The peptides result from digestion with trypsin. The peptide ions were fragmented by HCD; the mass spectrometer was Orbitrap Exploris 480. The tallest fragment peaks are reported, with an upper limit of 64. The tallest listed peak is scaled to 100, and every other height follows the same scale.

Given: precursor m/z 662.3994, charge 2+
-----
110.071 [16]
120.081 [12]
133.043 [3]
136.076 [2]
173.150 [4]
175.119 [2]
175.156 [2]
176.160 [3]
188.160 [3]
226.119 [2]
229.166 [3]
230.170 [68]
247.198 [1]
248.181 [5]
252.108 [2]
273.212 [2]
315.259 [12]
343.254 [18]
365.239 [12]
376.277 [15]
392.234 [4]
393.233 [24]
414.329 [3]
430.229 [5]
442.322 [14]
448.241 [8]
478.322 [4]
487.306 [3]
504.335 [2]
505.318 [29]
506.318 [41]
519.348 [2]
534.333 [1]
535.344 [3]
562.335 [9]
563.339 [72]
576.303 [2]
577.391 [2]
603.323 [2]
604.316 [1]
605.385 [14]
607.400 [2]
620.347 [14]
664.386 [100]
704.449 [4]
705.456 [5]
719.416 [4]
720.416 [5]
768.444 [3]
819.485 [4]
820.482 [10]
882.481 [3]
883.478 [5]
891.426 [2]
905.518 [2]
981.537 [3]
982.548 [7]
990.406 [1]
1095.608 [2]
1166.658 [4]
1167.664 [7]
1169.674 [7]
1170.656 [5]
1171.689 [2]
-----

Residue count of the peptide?
Length: 7 residues.

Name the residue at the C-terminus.
Lysine, K.

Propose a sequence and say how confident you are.
[TMT6plex]-IVYVN[Deamidated]EK[TMT6plex] [near certain]

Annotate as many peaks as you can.
376.277 = y1; 505.318 = y2; 620.347 = y3; 719.416 = y4; 882.481 = y5; 981.537 = y6; 343.254 = b1; 442.322 = b2; 605.385 = b3; 704.449 = b4; 819.485 = b5; 487.306 = y2-H2O; 603.323 = y3-NH3; 315.259 = a1; 414.329 = a2; 577.391 = a3; 136.076 = Y immonium; 230.170 = intact tag

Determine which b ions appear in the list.
b1, b2, b3, b4 and b5.

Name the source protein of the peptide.
Carboxypeptidase E (CPE, P16870), residues 197 to 203.

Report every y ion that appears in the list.
y1, y2, y3, y4, y5 and y6.

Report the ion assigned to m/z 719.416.
m/z 719.416 is labelled y4, which refers to the last 4 residues (VNEK), charge 1+.